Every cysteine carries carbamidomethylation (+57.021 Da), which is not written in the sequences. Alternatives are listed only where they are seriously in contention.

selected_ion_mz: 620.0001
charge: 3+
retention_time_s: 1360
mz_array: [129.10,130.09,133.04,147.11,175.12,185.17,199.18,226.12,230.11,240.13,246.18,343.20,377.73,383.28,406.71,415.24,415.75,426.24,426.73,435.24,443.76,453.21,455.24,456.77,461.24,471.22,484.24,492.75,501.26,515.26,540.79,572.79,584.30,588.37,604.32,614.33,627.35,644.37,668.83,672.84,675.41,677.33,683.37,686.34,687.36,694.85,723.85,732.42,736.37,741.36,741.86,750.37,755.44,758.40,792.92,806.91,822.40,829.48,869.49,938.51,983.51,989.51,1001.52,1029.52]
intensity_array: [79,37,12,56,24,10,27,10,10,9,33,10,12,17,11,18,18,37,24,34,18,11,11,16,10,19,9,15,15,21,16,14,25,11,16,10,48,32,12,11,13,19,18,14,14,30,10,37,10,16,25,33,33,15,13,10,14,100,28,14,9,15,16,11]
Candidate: ILREDKNCPGSTQLVK [0.99]
Mods: only the fixed ones
Chemical formula: C78H136N24O26S
Error: +0.3 ppm
Explained intensity: 68%
Source protein: HORMA domain-containing protein 1 (HORMAD1, Q86X24)
Order taken from the database: I1-R3, E4-D5
Annotation:
mz,ion
829.48,y8
129.10,y1-H2O
147.11,y1
627.35,b5
130.09,y1-NH3
732.42,y7
426.24,b7-H2O 2+
435.24,b7 2+
750.37,b13 2+
755.44,b6
246.18,y2
869.49,b7
199.18,a2
741.86,b13-NH3 2+
584.30,internal PGSTQL
426.73,b7-NH3 2+
515.26,b8 2+
471.22,internal PGSTQ
677.33,b12-H2O 2+
415.75,y8 2+ 13C
415.24,y8 2+
383.28,b3
1001.52,a8
741.36,b13-H2O 2+
989.51,y9
686.34,b12 2+
675.41,y6
133.04,imm C(cam)
588.37,y5
1029.52,b8
343.20,internal TQL
230.11,internal TQ
806.91,b14 2+
614.33,prec-NH3 3+

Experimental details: The biological source of the sample is Homo sapiens. The sample: clinical group: histologically normal; time: fetal; material: ovary; extract: basic reversed-phase peptide fractionation; method: basic reversed-phase fractionation, LTQ Orbitrap Elite; fraction: 05. The protein sample was treated with trypsin for digestion. Precursors were fragmented using HCD.